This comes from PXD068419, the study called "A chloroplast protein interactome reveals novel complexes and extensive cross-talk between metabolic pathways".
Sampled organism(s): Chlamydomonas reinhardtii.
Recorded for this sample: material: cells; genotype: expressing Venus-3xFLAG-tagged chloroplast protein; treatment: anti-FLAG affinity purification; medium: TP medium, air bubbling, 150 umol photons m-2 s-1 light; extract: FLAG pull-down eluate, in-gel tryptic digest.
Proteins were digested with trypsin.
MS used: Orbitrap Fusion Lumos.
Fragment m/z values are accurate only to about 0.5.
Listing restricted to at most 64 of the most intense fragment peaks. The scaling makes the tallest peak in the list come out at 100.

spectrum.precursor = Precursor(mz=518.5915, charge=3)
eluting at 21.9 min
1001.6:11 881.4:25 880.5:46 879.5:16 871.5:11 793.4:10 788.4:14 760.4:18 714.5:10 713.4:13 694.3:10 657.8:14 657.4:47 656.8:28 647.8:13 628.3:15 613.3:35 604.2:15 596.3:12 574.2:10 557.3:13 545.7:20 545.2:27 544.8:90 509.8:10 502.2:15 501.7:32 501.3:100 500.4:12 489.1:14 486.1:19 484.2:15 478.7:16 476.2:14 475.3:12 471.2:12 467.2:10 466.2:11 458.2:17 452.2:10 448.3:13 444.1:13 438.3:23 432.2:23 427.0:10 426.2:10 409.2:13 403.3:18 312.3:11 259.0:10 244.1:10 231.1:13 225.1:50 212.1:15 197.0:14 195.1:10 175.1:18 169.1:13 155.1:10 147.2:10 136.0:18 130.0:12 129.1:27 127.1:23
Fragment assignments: 175.1 -> y1 +R; 574.2 -> y5; 403.3 -> y7++ +C(+57.02)A; 1001.6 -> y9 +PV; 501.3 -> y9++; 544.8 -> y10++ +S; 613.3 -> y11++ +H; 656.8 -> y12++ +S; 713.4 -> y13++ +L; 129.1 -> b2 +AG; 466.2 -> b5 +LSH; 557.3 -> y5-NH3; 628.3 -> y6-NH3; 448.3 -> b5-H2O; 438.3 -> a5 or y12+++
Candidates, best first: {"AGLSHSPVC(+57.02)AGGRER": "secure"}
Formula: C62H104N24O21S; Theoretical neutral mass: 1552.7529 Da; Mass error: -0.1 ppm; Bond coverage: 8 of 14; Protein's organism: Chlamydomonas reinhardtii